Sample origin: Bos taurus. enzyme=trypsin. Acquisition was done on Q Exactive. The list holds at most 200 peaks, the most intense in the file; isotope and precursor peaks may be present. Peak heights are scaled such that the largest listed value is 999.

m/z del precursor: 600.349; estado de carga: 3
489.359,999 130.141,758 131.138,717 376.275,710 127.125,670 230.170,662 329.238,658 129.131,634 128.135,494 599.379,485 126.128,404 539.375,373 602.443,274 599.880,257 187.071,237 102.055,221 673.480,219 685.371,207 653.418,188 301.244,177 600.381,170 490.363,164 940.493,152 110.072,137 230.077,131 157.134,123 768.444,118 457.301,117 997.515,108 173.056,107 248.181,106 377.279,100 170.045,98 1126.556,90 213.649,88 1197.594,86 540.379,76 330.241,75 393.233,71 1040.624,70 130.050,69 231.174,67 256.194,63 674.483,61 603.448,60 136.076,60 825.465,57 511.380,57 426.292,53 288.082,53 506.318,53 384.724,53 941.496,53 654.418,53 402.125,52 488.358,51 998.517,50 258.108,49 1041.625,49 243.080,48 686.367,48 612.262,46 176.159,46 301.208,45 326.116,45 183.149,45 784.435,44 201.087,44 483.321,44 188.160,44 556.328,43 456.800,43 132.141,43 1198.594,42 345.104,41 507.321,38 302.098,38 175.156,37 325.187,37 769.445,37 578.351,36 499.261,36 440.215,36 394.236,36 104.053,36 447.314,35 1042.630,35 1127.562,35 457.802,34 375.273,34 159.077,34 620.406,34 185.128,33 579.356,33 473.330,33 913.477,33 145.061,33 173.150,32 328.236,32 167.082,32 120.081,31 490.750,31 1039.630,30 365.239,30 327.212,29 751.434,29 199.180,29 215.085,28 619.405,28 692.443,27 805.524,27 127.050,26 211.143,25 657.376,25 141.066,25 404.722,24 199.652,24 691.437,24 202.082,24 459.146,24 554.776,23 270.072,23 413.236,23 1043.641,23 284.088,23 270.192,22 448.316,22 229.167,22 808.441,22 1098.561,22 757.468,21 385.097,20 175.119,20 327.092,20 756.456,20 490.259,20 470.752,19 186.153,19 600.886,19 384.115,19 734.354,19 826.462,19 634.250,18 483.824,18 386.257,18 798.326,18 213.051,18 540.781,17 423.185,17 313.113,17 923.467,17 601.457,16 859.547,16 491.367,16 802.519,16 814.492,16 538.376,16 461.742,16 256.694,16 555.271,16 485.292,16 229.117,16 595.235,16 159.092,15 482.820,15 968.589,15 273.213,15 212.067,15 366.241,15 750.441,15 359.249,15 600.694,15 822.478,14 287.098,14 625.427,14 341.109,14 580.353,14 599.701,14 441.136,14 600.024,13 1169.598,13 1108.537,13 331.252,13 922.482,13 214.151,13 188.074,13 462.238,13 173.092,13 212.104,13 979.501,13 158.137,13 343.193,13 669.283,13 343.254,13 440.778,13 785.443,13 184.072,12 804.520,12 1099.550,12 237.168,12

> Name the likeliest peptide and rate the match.
* [TMT6plex]-VPINDGN[Deamidated]GEAILK[TMT6plex] (0.99)

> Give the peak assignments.
489.359 y2, 130.141 tag reporter, 131.138 tag reporter, 376.275 y1, 127.125 tag reporter, 230.170 cleaved tag, 329.238 b1, 129.131 tag reporter, 128.135 tag reporter, 126.128 tag reporter, 539.375 b3, 602.443 y3, 187.071 internal-GE, 102.055 Imm-E, 673.480 y4, 653.418 b4, 301.244 a1, 490.363 y2+i, 940.493 b7, 230.077 internal-ND, 157.134 internal-AI-CO, 768.444 b5, 997.515 b8, 173.056 internal-DG, 377.279 y1+i, 1126.556 b9, 1197.594 b10, 540.379 b3+i, 330.241 b1+i, 231.174 cleaved tag+i, 674.483 y4+i, 603.448 y3+i, 825.465 b6, 511.380 a3, 426.292 b2, 288.082 internal-DGN[Deamidated], 941.496 b7+i, 654.418 b4+i, 402.125 internal-NDGN[Deamidated], 998.517 b8+i, 258.108 internal-GEA, 612.262 internal-PINDGN[Deamidated], 183.149 internal-PI-CO, 201.087 internal-EA, 132.141 tag reporter+i, 1198.594 b10+i, 345.104 internal-DGN[Deamidated]G, 302.098 internal-N[Deamidated]GE, 325.187 internal-PIN, 769.445 b5+i, 440.215 internal-PIND, 1127.562 b9+i, 159.077 internal-GE-CO, 185.128 internal-AI, 145.061 internal-DG-CO, 211.143 internal-PI, 202.082 internal-ND-CO, 284.088 internal-N[Deamidated]GE-H2O, 808.441 b6-NH3, 1098.561 a9, 826.462 b6+i, 923.467 b7-NH3, 859.547 y6, 491.367 y2+2i, 802.519 y5, 750.441 b5-H2O, 359.249 y1-NH3, 287.098 internal-NDG, 625.427 a4, 1169.598 a10, 1108.537 b9-H2O, 922.482 b7-H2O, 188.074 internal-GE+i, 173.092 internal-EA-CO, 979.501 b8-H2O, 158.137 internal-AI-CO+i

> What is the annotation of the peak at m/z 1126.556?
The peak at m/z 1126.556 belongs to b9, i.e. the first 9 residues (VPINDGNGE), charge 1+.

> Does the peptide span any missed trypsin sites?
No.

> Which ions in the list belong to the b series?
b1, b2, b3, b4, b5, b6, b7, b8, b9 and b10.